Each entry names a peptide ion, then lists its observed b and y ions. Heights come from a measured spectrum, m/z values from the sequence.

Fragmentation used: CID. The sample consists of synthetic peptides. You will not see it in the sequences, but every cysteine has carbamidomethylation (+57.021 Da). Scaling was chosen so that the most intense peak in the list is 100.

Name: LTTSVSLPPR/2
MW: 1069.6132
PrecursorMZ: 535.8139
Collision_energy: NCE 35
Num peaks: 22
175.12 7 y1
215.14 5 b2
272.17 3 y2
285.17 2 y5++
316.19 2 b3
334.71 2 y6++
369.22 100 y3
378.22 1 y7++
403.22 3 b4
428.75 9 y8++
479.27 3 y9++
482.31 19 y4
502.29 21 b5
569.34 71 y5
589.32 5 b6
668.41 11 y6
702.40 19 b7
755.44 10 y7
799.46 1 b8
856.49 16 y8
896.51 2 b9
957.54 1 y9

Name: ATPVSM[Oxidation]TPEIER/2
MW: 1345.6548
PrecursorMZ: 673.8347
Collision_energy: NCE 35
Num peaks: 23
270.14 1 b3
304.16 1 y2
369.21 1 b4
417.25 1 y3
446.22 1 y7++
456.25 1 b5
489.73 1 y8++
539.27 1 y9++
546.29 1 y4
587.79 100 y10++
603.28 2 b6
638.32 1 y11++
643.34 6 y5
704.33 3 b7
744.39 4 y6
801.38 1 b8
891.42 2 y7
930.42 1 b9
978.46 6 y8
1043.51 1 b10
1077.52 1 y9
1172.55 1 b11
1174.58 2 y10

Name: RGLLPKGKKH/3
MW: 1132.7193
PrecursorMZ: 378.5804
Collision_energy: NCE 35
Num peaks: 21
156.08 16 y1
220.65 1 b4++
235.15 2 y4++
269.18 100 b5++
327.21 2 b3
333.23 13 b6++
347.72 7 y6++
361.74 5 b7++
404.26 2 y7++
412.27 4 y3
425.78 7 b8++
440.30 23 b4
460.81 3 y8++
469.29 8 y4
489.32 6 y9++
489.83 41 b9++
537.35 32 b5
597.38 10 y5
665.45 2 b6
722.47 1 b7
850.56 1 b8

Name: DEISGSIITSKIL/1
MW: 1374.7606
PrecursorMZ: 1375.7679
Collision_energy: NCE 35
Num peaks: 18
445.19 1 b4
460.31 1 y4
502.21 1 b5
561.36 4 y5
589.25 2 b6
674.44 6 y6
702.33 6 b7
787.53 3 y7
815.41 11 b8
874.56 2 y8
916.46 7 b9
931.58 3 y9
1003.49 6 b10
1018.61 4 y10
1131.59 16 b11
1131.70 16 y11
1244.67 100 b12
1260.74 10 y12

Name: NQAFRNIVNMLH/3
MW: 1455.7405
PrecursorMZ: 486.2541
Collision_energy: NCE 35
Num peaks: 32
156.08 4 y1
243.11 20 b2
257.63 2 y4++
269.16 2 y2
307.16 3 y5++
309.16 1 b5++
314.15 7 b3
363.70 1 y6++
366.18 4 b6++
400.20 10 y3
420.72 1 y7++
422.72 17 b7++
461.21 7 b4
472.26 9 b8++
498.77 7 y8++
514.24 33 y4
529.28 5 b9++
572.31 27 y9++
594.80 3 b10++
607.83 100 y10++
613.31 32 y5
617.32 1 b5
651.34 4 b11++
671.86 7 y11++
726.40 1 y6
731.36 2 b6
840.44 1 y7
844.44 2 b7
943.51 1 b8
996.54 1 y8
1057.55 1 b9
1188.59 1 b10

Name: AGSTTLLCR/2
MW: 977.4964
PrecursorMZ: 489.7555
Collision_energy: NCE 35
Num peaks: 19
175.12 8 y1
216.10 5 b3
281.16 3 y4++
317.15 7 b4
331.69 1 y5++
335.15 44 y2
382.21 17 y6++
418.19 18 b5
425.73 28 y7++
448.23 100 y3
454.24 6 y8++
531.28 32 b6
561.32 52 y4
644.36 19 b7
662.37 50 y5
763.41 16 y6
804.39 9 b8
850.45 6 y7
907.47 1 y8

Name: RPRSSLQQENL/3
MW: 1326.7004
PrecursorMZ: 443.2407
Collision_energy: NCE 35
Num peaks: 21
132.10 7 y1
205.63 1 b3++
246.14 14 y2
249.15 1 b4++
254.16 1 b2
292.67 1 b5++
349.21 4 b6++
375.19 4 y3
413.24 34 b7++
477.27 51 b8++
497.29 1 b4
503.25 3 y4
537.78 1 y9++
541.79 100 b9++
584.33 1 b5
586.31 1 y10++
631.30 1 y5
697.41 1 b6
744.39 1 y6
825.47 1 b7
918.45 1 y8